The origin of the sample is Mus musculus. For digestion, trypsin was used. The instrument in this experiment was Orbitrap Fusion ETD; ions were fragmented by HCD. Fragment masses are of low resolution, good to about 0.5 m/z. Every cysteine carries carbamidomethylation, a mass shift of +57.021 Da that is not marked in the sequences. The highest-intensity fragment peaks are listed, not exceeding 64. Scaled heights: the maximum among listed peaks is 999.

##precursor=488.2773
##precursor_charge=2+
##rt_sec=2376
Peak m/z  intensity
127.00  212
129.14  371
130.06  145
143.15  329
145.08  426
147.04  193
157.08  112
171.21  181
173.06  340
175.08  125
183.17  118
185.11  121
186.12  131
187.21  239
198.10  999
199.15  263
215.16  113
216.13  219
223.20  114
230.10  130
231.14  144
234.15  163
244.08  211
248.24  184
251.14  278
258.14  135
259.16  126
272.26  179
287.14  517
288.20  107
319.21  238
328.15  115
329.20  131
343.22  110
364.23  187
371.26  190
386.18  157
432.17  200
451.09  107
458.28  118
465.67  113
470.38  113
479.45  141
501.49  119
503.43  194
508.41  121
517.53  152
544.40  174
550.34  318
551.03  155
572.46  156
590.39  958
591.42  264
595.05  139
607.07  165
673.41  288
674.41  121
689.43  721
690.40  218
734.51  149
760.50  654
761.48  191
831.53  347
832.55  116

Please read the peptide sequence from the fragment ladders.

The neutral mass of the precursor (m/z 488.2773, 2+) is 974.540 Da.

Take water plus a proton (19.018) as the start and read the y series from the C-terminus:
y1 147.04: +128.02 = K/Q
y2 248.24: +101.20 = T
y3 319.21: +70.97 = A
y4 432.17: +112.96 = L/I
y5 503.43: +71.26 = A
y6 590.39: +86.96 = S
y7 689.43: +99.04 = V
y8 760.50: +71.07 = A
y9 831.53: +71.03 = A
Final y -> MH+: 144.02 = a gap that may be G + S (this step gives no order)

The b series goes from the N-terminus, and its starting value is a proton (1.007):
b? 145.08: +144.07 = a gap that may be G + S (this step gives no order)
b? 216.13: +71.05 = A
b? 287.14: +71.01 = A
b? 386.18: +99.04 = V

Sequence with mass gaps: [144.07]AAVSALAT(K/Q). L is written for L/I.

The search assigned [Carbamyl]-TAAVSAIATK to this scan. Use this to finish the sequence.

[Carbamyl]-T accounts for the 144.07 gap (calc. 144.053).
Its calculated mass is 974.540 Da, and the precursor gives 974.540.

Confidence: fairly confident, 90%
Fragment ions:
| m/z | ion |
|---|---|
| 129.14 | y1-H2O |
| 145.08 | b1 |
| 147.04 | y1 |
| 198.10 | b2-H2O |
| 216.13 | b2 |
| 231.14 | y2-NH3 |
| 248.24 | y2 |
| 287.14 | b3 |
| 319.21 | y3 |
| 386.18 | b4 |
| 432.17 | y4 |
| 479.45 | precursor-H2O^2 |
| 503.43 | y5 |
| 590.39 | y6 |
| 591.42 | y6 isotope |
| 689.43 | y7 |
| 690.40 | y7 isotope |
| 760.50 | y8 |
| 761.48 | y8 isotope |
| 831.53 | y9 |
| 832.55 | y9 isotope |